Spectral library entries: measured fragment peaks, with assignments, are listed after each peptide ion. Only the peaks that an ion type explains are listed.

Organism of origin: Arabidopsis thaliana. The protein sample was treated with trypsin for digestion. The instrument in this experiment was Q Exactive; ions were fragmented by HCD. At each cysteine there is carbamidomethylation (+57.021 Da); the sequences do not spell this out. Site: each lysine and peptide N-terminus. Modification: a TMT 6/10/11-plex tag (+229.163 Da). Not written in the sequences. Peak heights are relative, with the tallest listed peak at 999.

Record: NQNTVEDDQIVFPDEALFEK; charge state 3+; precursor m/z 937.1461
120.080 85 F immonium
185.092 44 internal-PD-CO
213.087 139 internal-PD
230.170 164 intact tag
231.061 95 internal-DD
244.092 102 internal-DQ
245.076 67 internal-ED
316.113 42 internal-DEA
342.091 89 internal-EDD-H2O
342.129 189 internal-PDE
359.118 169 internal-DDQ
360.104 119 internal-EDD
376.275 405 y1
413.166 239 internal-PDEA
472.270 82 b2
488.160 129 internal-EDDQ
505.318 385 y2
526.249 82 internal-PDEAL
586.314 162 b3
589.318 85 y8++
652.386 738 y3
662.851 60 y9++
669.351 97 b4-H2O
673.318 45 internal-PDEALF
687.361 490 b4
758.439 74 a5
765.470 375 y4
768.422 58 b5-H2O
769.407 73 b5-NH3
786.430 975 b5
836.507 235 y5
915.473 516 b6
947.534 47 y6-H2O
965.552 184 y6
1030.499 260 b7
1080.576 127 y7
1145.525 375 b8
1177.628 999 y8
1245.588 78 a9
1273.584 641 b9
1324.698 332 y9
1386.672 175 b10
1423.765 114 y10
1485.726 106 b11
ID confidence: confident, 99%

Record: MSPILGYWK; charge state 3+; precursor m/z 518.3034
136.076 776 Y immonium
159.091 317 W immonium
171.112 22 internal-LG
230.170 198 intact tag
273.170 199 y2-NH3++
281.680 36 y2++
333.216 36 a1
361.208 134 b1
376.275 838 y1
420.248 35 a2
430.231 116 b2-H2O
448.242 672 b2
527.286 43 b3-H2O
544.312 20 internal-PILGY
545.293 70 b3
562.354 988 y2
630.385 340 a4
658.379 999 b4
725.418 180 y3
743.469 82 a5
771.464 230 b5
782.440 506 y4
800.486 22 a6
828.485 559 b6
895.524 101 y5
963.557 59 a7
991.549 61 b7
ID confidence: confident, 99%

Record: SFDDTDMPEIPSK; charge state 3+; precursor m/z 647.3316
120.081 58 F immonium
230.170 119 intact tag
280.684 159 y3++
317.202 107 b1
340.185 39 internal-PEI
376.275 148 y1
463.308 204 y2
560.360 999 y3
579.296 82 b3
673.445 68 y4
694.324 133 b4
795.371 36 b5
899.543 60 y6
910.399 745 b6
1013.446 49 a7
1041.436 318 b7
1239.534 36 a9
1267.535 113 b9
ID confidence: confident, 99%

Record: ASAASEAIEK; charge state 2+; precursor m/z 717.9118
230.170 999 intact tag
273.212 218 a1
301.206 373 b1
360.245 84 a2
376.275 587 y1
388.239 275 b2
431.282 122 a3
459.276 368 b3
502.320 82 a4
505.318 448 y2
530.313 392 b4
589.349 34 a5
617.345 204 b5
689.441 377 y4
708.909 340 parent-H2O++
728.372 63 b6-H2O
746.388 486 b6
789.431 59 a7
817.424 551 b7
902.509 31 a8
905.514 369 y6
930.508 375 b8
976.551 253 y7
1047.588 180 y8
1059.549 325 b9
1134.622 311 y9
ID confidence: confident, 99%